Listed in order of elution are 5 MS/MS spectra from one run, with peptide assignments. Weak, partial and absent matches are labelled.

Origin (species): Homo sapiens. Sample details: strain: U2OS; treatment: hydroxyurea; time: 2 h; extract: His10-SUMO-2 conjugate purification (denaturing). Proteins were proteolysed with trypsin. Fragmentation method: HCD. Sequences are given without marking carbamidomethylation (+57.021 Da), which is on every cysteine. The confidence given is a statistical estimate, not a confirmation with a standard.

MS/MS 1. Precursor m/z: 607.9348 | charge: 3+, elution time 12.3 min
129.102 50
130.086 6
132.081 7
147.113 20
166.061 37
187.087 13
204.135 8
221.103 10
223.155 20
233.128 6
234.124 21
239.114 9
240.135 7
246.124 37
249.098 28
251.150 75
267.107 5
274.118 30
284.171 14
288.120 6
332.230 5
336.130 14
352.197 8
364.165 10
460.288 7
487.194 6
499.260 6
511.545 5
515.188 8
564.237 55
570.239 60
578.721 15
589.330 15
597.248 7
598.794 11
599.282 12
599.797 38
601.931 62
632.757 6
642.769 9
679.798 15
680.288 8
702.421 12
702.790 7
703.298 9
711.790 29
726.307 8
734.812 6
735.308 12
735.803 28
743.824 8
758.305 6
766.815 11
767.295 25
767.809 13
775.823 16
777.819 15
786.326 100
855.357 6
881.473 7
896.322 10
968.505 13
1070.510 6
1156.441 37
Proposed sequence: IHTGEKPYQCN[Deamidated]ECGK
Certainty: unlikely
Alternative assignments: IHTGEKPYQ[Deamidated]CNECGK (unlikely); IHTGEKPYECDQCGK (unlikely); IHTGEKPYNCEECGK (unlikely)
Ion assignments under the best match: 129.102 (y1-H2O), 130.086 (y1-NH3), 147.113 (y1), 204.135 (y2), 223.155 (a2), 251.150 (b2), 288.120 (internal TGE), 352.197 (b3), 364.165 (y3), 570.239 (y14^3), 578.721 (y9^2), 601.931 (precursor-H2O^3), 642.769 (y10^2), 735.803 (y12^2), 777.819 (y13-NH3^2), 786.326 (y13^2), 896.322 (y7), 1156.441 (y9)

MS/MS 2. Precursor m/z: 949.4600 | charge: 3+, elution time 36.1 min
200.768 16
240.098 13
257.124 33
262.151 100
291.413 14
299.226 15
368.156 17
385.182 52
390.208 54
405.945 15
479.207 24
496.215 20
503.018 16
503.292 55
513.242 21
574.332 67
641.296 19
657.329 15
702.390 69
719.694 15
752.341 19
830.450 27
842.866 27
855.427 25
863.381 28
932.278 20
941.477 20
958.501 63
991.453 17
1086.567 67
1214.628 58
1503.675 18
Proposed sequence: LSYDQQQQQQQQQQQQQQALQSR selected as M+1
Certainty: probable
Modifications: none | From protein: Retinoic acid-induced protein 1 (RAI1, Q7Z5J4)
Ion assignments: 257.124 (internal QQ), 262.151 (y2), 385.182 (internal QQQ), 390.208 (y3), 479.207 (b4), 503.292 (y4), 513.242 (internal QQQQ), 574.332 (y5), 702.390 (y6), 830.450 (y7), 855.427 (y14-NH3^2), 863.381 (b7), 941.477 (y8-NH3), 958.501 (y8), 991.453 (b8), 1086.567 (y9), 1214.628 (y10), 1503.675 (b12)

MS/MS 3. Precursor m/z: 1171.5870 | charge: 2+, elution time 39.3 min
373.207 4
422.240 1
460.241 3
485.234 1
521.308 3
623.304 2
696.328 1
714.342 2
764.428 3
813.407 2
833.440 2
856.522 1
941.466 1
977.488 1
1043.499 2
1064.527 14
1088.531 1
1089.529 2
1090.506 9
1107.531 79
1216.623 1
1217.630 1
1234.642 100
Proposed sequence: [Carbamyl]-TENDHINLKVAGQDGSVVQFK
Certainty: probable
Modifications: carbamylation on the N-terminus | From protein: Small ubiquitin-related modifier 3 (SUMO3, P55854)
Ion assignments: 422.240 (y3), 521.308 (y4), 764.428 (y7), 1064.527 (y10), 1089.529 (b20-H2O^2), 1216.623 (y12-H2O), 1217.630 (y12-H2O iso1), 1234.642 (y12)

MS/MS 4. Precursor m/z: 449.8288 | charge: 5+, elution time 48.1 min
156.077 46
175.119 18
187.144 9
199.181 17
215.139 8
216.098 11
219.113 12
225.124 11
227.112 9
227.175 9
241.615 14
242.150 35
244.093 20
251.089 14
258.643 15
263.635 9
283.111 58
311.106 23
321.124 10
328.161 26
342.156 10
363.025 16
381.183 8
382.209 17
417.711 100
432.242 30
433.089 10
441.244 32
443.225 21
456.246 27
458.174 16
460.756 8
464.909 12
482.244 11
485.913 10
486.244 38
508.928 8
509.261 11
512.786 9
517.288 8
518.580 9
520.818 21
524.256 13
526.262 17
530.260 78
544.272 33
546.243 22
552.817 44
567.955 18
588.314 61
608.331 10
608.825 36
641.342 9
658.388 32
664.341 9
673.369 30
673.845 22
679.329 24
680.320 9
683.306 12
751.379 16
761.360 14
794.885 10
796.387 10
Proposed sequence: LTNNTLDQEGHIILHSM[Oxidation]HR
Certainty: confident
Modifications: oxidation on M17 | From protein: MAX gene-associated protein (MGA, Q8IWI9)
Ion assignments: 175.119 (y1), 187.144 (a2), 215.139 (b2), 342.156 (y5^2), 443.225 (b4), 482.244 (y4-CH4SO), 526.262 (b5-H2O), 530.260 (y13^3), 544.272 (b5), 546.243 (y4), 567.955 (y14^3), 608.825 (y10^2), 664.341 (y11-H2O^2), 683.306 (y5), 794.885 (y13^2), 796.387 (y6)

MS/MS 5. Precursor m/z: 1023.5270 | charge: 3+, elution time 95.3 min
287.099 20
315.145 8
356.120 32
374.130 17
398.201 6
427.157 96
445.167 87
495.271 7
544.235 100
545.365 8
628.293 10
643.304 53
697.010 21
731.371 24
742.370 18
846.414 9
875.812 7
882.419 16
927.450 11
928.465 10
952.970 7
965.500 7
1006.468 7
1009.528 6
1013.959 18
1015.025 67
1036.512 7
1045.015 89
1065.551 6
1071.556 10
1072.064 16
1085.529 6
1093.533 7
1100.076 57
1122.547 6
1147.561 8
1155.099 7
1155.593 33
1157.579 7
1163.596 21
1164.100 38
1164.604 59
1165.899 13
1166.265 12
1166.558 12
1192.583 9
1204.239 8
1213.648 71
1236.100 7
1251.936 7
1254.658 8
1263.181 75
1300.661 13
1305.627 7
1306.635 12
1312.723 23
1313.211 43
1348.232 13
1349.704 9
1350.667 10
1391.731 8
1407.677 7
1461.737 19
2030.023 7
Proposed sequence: [Carbamyl]-DQSAVVVQGLPEGVAFKHPENYDLATLK
Certainty: probable
Modifications: carbamylation on the N-terminus | From protein: General transcription factor II-I (GTF2I, P78347)
Ion assignments: 287.099 (b2), 356.120 (b3-H2O), 374.130 (b3), 427.157 (b4-H2O), 445.167 (b4), 544.235 (b5), 545.365 (y5), 643.304 (b6), 742.370 (b7), 927.450 (b9), 1015.025 (y18^2), 1071.556 (y19^2), 1072.064 (y19^2 iso1), 1100.076 (y20^2), 1155.099 (y21-H2O^2), 1155.593 (y21-NH3^2), 1163.596 (y10), 1164.100 (y21^2), 1164.604 (y21^2 iso1), 1213.648 (y22^2), 1254.658 (y23-NH3^2), 1263.181 (y23^2), 1300.661 (y11), 1305.627 (b13-H2O), 1306.635 (b13-NH3), 1312.723 (y24^2), 1348.232 (y25^2), 1391.731 (y26^2), 1461.737 (b27^2)